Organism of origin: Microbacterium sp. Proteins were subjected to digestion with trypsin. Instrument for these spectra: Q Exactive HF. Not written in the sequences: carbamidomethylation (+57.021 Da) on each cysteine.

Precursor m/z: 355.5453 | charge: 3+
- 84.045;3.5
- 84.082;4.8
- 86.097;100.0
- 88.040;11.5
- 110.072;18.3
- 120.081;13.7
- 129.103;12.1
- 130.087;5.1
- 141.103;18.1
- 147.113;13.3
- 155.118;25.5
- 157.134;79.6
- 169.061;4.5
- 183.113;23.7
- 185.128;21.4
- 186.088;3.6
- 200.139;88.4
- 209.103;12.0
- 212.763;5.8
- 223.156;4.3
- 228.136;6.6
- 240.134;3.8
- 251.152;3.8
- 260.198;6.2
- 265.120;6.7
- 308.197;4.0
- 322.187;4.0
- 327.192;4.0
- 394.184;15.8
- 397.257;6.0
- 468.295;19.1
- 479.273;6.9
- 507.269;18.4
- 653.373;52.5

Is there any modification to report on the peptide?
No, there is none to report.

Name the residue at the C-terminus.
The residue is lysine (K).

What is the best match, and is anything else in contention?
NIALGQAHIK [0.99]

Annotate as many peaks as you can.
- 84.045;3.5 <imm Q-NH3>
- 84.082;4.8 <imm K-NH3>
- 86.097;100.0 <imm L/I>
- 88.040;11.5 <?>
- 110.072;18.3 <imm H>
- 120.081;13.7 <?>
- 129.103;12.1 <y1-H2O+>
- 130.087;5.1 <y1-NH3+>
- 141.103;18.1 <?>
- 147.113;13.3 <y1+>
- 155.118;25.5 <?>
- 157.134;79.6 <IA-CO internal>
- 169.061;4.5 <?>
- 183.113;23.7 <?>
- 185.128;21.4 <IA internal>
- 186.088;3.6 <GQ internal>
- 200.139;88.4 <a2+>
- 209.103;12.0 <AH internal>
- 212.763;5.8 <?>
- 223.156;4.3 <HI-CO internal>
- 228.136;6.6 <b2+>
- 240.134;3.8 <?>
- 251.152;3.8 <HI internal>
- 260.198;6.2 <y2+>
- 265.120;6.7 <?>
- 308.197;4.0 <?>
- 322.187;4.0 <AHI internal>
- 327.192;4.0 <y6++>
- 394.184;15.8 <GQAH internal>
- 397.257;6.0 <y3+>
- 468.295;19.1 <y4+>
- 479.273;6.9 <?>
- 507.269;18.4 <?>
- 653.373;52.5 <y6+>